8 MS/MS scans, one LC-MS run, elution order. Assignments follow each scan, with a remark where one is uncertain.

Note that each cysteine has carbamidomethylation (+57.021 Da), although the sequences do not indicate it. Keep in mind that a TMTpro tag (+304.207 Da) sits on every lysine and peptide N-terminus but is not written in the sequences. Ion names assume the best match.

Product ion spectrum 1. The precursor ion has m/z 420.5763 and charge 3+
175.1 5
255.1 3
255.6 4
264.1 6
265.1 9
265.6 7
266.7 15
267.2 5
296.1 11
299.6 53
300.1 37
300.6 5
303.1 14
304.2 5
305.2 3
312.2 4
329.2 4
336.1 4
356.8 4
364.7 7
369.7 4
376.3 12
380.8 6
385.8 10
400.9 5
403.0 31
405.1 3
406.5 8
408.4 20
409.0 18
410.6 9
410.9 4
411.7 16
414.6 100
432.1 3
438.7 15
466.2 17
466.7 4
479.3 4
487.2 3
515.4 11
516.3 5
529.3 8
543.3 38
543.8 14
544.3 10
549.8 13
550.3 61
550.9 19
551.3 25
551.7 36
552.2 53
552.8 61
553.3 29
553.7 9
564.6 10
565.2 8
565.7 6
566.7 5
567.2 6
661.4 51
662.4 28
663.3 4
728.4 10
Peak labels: 175.1 y1, 266.7 b2(2+), 312.2 y3-NH3, 329.2 y3, 364.7 y8(2+), 376.3 b1, 414.6 precursor-H2O(3+), 466.2 b7(2+), 487.2 y5, 543.3 b9(2+), 728.4 y8
Candidate: ARPSGASPGR [0.55]

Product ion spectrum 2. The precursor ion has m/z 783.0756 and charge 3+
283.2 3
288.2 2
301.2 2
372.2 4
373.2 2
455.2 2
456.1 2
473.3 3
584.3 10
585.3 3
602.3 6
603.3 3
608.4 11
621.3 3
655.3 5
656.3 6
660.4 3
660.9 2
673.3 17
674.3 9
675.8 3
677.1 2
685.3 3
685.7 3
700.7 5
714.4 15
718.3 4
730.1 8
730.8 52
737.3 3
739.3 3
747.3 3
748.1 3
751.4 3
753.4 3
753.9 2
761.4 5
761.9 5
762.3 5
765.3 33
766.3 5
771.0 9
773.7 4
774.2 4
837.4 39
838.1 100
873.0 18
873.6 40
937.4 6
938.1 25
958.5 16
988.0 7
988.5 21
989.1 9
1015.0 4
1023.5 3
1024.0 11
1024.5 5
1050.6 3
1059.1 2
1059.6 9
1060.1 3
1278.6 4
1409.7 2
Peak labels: none made
Candidate: unknown

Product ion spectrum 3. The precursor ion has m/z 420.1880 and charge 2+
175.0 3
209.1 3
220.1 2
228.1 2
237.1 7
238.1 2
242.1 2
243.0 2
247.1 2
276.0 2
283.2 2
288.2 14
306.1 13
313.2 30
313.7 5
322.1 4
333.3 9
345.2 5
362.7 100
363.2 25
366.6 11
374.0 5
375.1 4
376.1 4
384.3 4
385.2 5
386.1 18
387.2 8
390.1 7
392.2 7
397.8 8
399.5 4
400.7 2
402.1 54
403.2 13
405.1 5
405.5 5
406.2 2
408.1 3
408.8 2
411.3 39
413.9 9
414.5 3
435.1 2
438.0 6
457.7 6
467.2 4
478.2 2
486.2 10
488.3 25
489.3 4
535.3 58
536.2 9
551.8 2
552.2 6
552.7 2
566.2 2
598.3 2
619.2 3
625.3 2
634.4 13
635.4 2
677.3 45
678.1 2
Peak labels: none made
Candidate: no confident match

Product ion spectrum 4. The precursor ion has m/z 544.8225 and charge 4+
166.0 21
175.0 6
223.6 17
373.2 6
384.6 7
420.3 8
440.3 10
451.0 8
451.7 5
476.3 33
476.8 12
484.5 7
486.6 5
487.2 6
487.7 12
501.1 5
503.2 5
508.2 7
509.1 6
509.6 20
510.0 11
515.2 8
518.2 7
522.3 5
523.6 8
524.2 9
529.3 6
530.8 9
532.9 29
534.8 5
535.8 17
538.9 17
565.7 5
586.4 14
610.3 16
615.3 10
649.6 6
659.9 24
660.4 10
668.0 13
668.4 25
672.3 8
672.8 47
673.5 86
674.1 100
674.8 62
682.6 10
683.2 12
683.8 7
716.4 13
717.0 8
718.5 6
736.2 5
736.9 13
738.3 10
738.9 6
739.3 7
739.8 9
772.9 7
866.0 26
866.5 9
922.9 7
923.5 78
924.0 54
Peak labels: 175.0 y1, 373.2 y6(2+), 420.3 b1, 476.3 b3(2+), 610.3 b6(2+), 615.3 y5-NH3, 659.9 b7(2+), 716.4 b8(2+), 772.9 b9(2+), 866.0 b11(2+), 924.0 b12(2+)
Candidate: DVKPGNVLLADDRR [0.95]
Bonds covered: 9 of 13
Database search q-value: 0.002
Protein match: non-specific serine/threonine protein kinase (KY5_4864, A0A291QE35)
Residues: 171-184

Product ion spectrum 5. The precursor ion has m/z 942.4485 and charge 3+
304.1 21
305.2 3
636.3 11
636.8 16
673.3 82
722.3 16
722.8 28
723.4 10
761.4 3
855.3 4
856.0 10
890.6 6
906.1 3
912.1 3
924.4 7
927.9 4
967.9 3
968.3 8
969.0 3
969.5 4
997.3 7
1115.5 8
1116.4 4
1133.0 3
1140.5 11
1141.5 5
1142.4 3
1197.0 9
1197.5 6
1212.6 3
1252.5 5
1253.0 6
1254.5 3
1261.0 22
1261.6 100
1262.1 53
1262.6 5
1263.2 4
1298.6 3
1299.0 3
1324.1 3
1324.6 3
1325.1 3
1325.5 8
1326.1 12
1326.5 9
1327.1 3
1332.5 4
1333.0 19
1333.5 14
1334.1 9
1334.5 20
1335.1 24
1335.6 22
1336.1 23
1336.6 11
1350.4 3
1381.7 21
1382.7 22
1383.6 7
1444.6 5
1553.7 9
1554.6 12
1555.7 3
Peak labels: none made
Candidate: not identified

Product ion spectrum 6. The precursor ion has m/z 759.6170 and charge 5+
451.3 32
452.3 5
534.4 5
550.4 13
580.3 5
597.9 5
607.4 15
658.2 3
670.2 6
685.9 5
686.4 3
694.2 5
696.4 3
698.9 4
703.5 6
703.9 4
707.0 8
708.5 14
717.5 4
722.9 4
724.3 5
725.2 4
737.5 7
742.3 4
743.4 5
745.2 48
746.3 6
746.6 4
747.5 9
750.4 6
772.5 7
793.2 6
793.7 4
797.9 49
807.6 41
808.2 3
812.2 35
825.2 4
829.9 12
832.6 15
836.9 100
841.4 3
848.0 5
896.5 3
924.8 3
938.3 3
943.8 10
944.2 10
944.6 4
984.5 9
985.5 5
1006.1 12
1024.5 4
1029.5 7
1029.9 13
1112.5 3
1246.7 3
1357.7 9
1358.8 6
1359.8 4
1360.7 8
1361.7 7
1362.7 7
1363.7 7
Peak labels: none made
Candidate: none found

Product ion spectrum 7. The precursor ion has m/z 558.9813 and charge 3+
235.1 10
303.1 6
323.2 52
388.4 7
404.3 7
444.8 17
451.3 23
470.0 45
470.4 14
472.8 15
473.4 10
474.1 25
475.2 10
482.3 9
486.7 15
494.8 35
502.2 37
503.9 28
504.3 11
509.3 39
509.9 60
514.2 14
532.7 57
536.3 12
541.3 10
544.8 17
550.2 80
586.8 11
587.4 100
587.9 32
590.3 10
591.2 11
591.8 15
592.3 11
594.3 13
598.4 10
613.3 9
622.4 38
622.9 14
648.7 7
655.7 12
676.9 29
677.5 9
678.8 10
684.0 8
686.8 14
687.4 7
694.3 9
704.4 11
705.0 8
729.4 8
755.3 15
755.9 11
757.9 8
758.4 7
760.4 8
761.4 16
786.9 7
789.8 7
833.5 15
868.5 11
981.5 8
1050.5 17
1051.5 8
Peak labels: none made
Candidate: not identified

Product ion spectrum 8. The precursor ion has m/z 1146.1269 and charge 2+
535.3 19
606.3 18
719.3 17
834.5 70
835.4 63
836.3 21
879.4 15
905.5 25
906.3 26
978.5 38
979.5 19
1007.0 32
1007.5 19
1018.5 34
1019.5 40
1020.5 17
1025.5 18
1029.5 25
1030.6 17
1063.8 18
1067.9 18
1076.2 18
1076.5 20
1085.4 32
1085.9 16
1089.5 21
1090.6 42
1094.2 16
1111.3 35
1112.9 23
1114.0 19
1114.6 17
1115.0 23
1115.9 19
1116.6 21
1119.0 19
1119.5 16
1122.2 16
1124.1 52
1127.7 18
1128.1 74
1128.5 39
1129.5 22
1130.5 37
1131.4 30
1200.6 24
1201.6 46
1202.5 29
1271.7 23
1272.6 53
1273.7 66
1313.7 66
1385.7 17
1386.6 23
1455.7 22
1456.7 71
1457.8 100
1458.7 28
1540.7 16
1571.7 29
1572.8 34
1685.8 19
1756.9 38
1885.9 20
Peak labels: 905.5 b5, 1018.5 b6, 1116.6 b7-NH3, 1273.7 y12, 1386.6 y13, 1455.7 b10-H2O, 1885.9 y17
Candidate: TRIDDLDAIREMGVGLGR [0.50]

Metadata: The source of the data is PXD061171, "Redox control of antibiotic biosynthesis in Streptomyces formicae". Organism of origin: Streptomyces formicae. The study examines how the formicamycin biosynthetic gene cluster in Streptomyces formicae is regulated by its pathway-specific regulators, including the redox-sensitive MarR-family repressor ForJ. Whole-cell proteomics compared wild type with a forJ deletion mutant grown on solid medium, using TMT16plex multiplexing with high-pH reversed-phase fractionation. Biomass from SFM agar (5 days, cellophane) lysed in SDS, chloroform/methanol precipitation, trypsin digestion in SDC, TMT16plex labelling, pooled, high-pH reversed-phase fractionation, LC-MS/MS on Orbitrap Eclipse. Conditions of this sample: material: whole-cell biomass; medium: SFM agar; time: 5 days growth. Enzyme used for proteolysis: trypsin. Data were collected with CID fragmentation on Orbitrap Eclipse. MS2 resolution: low (0.5 m/z tolerance).